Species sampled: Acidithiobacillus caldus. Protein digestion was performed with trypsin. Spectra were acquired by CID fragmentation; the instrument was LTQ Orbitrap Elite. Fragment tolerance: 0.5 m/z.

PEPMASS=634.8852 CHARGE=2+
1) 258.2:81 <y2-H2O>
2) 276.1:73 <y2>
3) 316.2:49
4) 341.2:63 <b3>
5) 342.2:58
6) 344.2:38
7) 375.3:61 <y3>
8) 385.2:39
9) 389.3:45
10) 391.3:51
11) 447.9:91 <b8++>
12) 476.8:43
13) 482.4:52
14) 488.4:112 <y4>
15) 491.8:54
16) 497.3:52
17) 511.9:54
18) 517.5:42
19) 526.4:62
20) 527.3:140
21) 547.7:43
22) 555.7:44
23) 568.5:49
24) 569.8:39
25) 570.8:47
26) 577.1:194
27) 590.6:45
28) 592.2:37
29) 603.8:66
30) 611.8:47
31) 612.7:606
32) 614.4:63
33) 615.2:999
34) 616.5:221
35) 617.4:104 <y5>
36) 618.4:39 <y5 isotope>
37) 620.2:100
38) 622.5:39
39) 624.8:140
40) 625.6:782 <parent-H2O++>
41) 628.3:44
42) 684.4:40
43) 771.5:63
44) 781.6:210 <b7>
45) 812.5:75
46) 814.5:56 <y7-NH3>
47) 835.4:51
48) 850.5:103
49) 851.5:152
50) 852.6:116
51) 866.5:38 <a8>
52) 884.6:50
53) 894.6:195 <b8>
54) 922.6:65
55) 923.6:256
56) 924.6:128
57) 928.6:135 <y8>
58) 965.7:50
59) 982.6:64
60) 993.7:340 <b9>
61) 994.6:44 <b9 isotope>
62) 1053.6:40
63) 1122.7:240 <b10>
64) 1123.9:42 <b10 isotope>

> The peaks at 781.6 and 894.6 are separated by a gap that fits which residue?
Delta = 113.0; match: leucine or isoleucine (L/I) (residue mass 113.1).

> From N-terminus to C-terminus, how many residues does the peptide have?
Length: 11 residues.

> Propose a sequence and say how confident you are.
- ALRPLTELVEK - 0.99